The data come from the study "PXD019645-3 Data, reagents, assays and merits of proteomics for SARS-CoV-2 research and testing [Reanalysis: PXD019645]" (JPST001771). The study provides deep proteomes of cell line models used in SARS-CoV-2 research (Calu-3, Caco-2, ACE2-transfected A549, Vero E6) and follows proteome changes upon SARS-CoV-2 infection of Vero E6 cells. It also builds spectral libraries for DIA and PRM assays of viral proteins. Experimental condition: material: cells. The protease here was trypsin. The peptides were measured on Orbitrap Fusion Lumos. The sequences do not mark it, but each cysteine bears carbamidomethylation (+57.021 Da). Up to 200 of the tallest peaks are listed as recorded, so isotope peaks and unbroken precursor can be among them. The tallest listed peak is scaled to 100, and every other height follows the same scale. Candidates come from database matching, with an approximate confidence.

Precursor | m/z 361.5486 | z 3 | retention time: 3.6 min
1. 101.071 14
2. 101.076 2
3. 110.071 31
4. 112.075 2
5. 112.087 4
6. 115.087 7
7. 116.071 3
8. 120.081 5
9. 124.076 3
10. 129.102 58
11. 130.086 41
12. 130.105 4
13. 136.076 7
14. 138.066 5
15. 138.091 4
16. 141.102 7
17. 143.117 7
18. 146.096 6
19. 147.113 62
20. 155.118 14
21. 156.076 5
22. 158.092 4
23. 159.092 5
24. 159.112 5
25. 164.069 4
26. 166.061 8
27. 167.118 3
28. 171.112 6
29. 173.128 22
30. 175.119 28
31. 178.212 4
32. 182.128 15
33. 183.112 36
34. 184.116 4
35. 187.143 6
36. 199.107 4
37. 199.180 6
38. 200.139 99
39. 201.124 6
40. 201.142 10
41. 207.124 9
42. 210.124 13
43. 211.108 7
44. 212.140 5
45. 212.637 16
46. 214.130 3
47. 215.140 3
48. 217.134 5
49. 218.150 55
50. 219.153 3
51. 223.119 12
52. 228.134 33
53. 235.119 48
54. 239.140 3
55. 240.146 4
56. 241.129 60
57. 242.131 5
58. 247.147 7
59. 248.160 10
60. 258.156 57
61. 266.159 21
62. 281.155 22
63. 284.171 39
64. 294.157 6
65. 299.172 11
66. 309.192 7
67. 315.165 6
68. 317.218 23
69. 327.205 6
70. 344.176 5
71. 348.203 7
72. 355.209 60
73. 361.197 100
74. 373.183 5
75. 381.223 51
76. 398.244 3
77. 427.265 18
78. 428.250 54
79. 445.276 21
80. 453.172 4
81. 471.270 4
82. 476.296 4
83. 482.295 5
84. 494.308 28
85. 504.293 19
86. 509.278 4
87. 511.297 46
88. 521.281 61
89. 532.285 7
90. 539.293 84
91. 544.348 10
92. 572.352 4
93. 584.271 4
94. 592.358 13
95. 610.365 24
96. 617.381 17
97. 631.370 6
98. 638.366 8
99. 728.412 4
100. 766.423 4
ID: TRPPSVQVAK
Confidence: firm, 99%
Formula: C47H83N15O14 | Explained intensity: 53% | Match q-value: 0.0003 | Measured neutral mass: 1081.624 Da | Residues whose order the peaks leave open: T1-R2
Annotation:
147.11  y1
218.15  y2
317.22  y3
159.11  y3^2
445.28  y4
544.35  y5
631.37  y6
258.16  b2
355.21  b3
539.29  b5
638.37  b6
766.42  b7
129.10  y1-H2O
130.09  y1-NH3
200.14  y2-H2O
201.12  y2-NH3
427.27  y4-H2O
428.25  y4-NH3
482.30  y9-H2O^2
240.15  b2-H2O
241.13  b2-NH3
521.28  b5-H2O
511.30  a5
610.37  a6
299.17  int(QVA)
315.17  int(SVQ)
327.21  int(VQV)
101.07  imm(Q)
112.09  imm(R-NH3)
130.11  y1-H2O 13C
201.14  y2-H2O 13C
219.15  y2 13C
242.13  b2-NH3 13C